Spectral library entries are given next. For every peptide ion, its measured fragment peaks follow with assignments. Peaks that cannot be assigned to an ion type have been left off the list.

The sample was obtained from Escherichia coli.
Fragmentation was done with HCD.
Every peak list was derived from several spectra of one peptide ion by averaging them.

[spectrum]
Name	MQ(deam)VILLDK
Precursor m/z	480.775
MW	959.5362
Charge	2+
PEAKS
72.082 23 (immonium V)
84.082 9 (immonium K-NH3)
86.097 75 (immonium L/I)
104.053 100 (immonium M)
129.103 17 (y1-H2O)
130.087 7 (y1-NH3)
147.113 15 (y1)
185.165 13 (VI-CO internal)
213.161 14 (VI internal)
233.096 51 (a2)
244.065 2 (b2-NH3)
244.131 4 (y2-H2O)
261.091 46 (b2)
262.141 23 (y2)
326.245 12 (VIL internal)
360.158 8 (b3)
375.225 17 (y3)
488.308 20 (y4)
601.395 16 (y5)
700.463 24 (y6)
829.505 6 (y7)
Probability: 99%

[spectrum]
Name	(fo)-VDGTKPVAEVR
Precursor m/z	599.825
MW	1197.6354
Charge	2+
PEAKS
84.045 4 (immonium E-H2O)
84.082 22 (immonium K-NH3)
88.040 6 (immonium D)
102.056 3 (immonium E)
112.088 3 (immonium R-NH3)
129.113 4 (immonium R)
158.093 4 (y1-NH3)
175.119 24 (y1)
243.098 17 (b2)
257.161 4 (y2-NH3)
268.166 3 (PVA internal)
274.188 31 (y2)
275.195 3 (y2 iso1)
300.120 19 (b3)
300.156 2 (VAE internal)
335.699 3 (y6^2)
373.172 3 (a4)
383.156 3 (b4-H2O)
390.199 2 (b8-NH3^2)
397.208 5 (PVAE internal)
399.746 7 (y7^2)
401.168 7 (b4)
474.268 6 (y4)
478.781 5 (y9^2)
496.280 2 (PVAEV internal)
511.254 3 (b5-H2O)
573.337 5 (y5)
590.820 5 (precursor-H2O^2)
670.390 100 (y6)
899.532 2 (y8)
956.552 3 (y9)
Probability: 99%

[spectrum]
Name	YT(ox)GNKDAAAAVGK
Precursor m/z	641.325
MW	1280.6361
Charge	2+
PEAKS
101.108 2 (immonium K)
129.102 66 (y1-H2O)
130.086 14 (y1-NH3)
136.076 11 (immonium Y)
143.081 3 (AA internal)
147.113 29 (y1)
186.124 21 (y2-H2O)
187.108 4 (y2-NH3)
204.134 100 (y2)
214.119 2 (AAA internal)
253.118 21 (a2)
263.103 3 (b2-H2O)
281.113 14 (b2)
303.203 32 (y3)
320.127 3 (b3-H2O)
374.240 14 (y4)
415.741 4 (y9^2)
445.277 9 (y5)
446.200 3 (b9-NH3^2)
452.178 3 (b4)
454.710 7 (b9^2)
472.761 2 (y10^2)
492.763 6 (y11-NH3^2)
501.271 25 (y11^2)
516.315 8 (y6)
587.354 14 (y7)
632.321 38 (precursor-H2O^2)
695.295 4 (b6)
702.378 32 (y8)
766.336 4 (b7)
830.474 8 (y9)
837.376 6 (b8)
908.412 12 (b9)
951.454 3 (a10)
961.429 4 (b10-H2O)
962.420 4 (b10-NH3)
979.450 24 (b10)
984.510 3 (y11-NH3)
1001.539 20 (y11)
1078.511 12 (b11)
1135.535 3 (b12)
Probability: 99%

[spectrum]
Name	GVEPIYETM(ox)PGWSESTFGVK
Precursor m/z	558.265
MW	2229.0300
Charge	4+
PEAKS
211.145 20 (PI internal)
227.103 6 (EP internal)
228.171 4 (y2-H2O)
246.182 5 (y2)
265.119 3 (YE-CO internal)
286.140 11 (b3)
293.114 11 (YE internal)
303.203 12 (y3)
340.188 3 (EPI internal)
341.161 15 (PGW internal)
374.206 13 (PIY internal)
376.151 10 (YET-H2O internal)
394.162 11 (YET internal)
428.195 4 (PGWS internal)
450.273 12 (y4)
496.278 6 (b5)
520.758 3 (y9^2)
551.323 9 (y5)
588.789 8 (y11-H2O^2)
597.794 78 (y11^2)
604.299 17 (PIYET internal)
638.352 31 (y6)
659.340 12 (b6)
760.388 4 (a7)
767.395 31 (y7)
788.386 8 (b7)
836.415 5 (y8-H2O)
854.427 88 (y8)
871.417 9 (b8-H2O)
889.431 14 (b8)
1040.503 22 (y9)
1097.528 37 (y10)
1176.569 7 (y11-H2O)
1194.582 100 (y11)
Probability: 99%